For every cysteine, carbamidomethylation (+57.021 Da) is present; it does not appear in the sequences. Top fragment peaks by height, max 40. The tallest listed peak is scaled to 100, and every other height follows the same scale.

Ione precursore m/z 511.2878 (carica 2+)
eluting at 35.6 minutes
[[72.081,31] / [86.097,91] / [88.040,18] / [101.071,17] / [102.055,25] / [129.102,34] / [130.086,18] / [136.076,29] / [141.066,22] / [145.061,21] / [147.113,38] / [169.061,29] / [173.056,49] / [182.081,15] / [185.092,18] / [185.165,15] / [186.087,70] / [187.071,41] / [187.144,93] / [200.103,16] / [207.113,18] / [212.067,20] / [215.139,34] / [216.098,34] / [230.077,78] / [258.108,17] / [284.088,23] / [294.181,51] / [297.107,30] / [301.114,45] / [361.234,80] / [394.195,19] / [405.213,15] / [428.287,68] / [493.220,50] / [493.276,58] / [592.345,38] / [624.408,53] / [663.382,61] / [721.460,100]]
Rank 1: ANDPPVPLAK [very strong]
Mods: none; Error: +0.6 ppm; Protein match: Protein disulfide-isomerase (PLOB_00018854, A0ABN8NJQ1); Protein positions: 69-78; Protein's organism: Porites lobata; Measured neutral mass: 1020.561 Da
What each peak is:
[[72.081,31] [immonium V] / [86.097,91] [immonium L/I] / [88.040,18] [immonium D] / [101.071,17] [?] / [102.055,25] [?] / [129.102,34] [y1-H2O+] / [130.086,18] [y1-NH3+] / [136.076,29] [?] / [141.066,22] [?] / [145.061,21] [?] / [147.113,38] [y1+] / [169.061,29] [b2-NH3+] / [173.056,49] [?] / [182.081,15] [?] / [185.092,18] [?] / [185.165,15] [?] / [186.087,70] [b2+] / [187.071,41] [?] / [187.144,93] [?] / [200.103,16] [?] / [207.113,18] [?] / [212.067,20] [?] / [215.139,34] [?] / [216.098,34] [?] / [230.077,78] [?] / [258.108,17] [?] / [284.088,23] [b3-NH3+] / [294.181,51] [?] / [297.107,30] [?] / [301.114,45] [b3+] / [361.234,80] [y7++] / [394.195,19] [?] / [405.213,15] [?] / [428.287,68] [y4+] / [493.220,50] [?] / [493.276,58] [?] / [592.345,38] [?] / [624.408,53] [y6+] / [663.382,61] [?] / [721.460,100] [y7+]]
Likely also present: DGGEAVAQFK/2 at m/z 511.25, with b2+ 173.056, b3+ 230.077, y2+ 294.181, y4+ 493.276, y5+ 592.345, y6+ 663.382

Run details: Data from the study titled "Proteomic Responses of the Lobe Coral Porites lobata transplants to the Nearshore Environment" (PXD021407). Sample origin: Porites lobata. The sample: material: coral fragment; extract: host S9 post-mitochondrial protein fraction, tryptic digest. Peptides were produced with trypsin as the protease. Fragmentation by HCD; spectra measured on Q Exactive.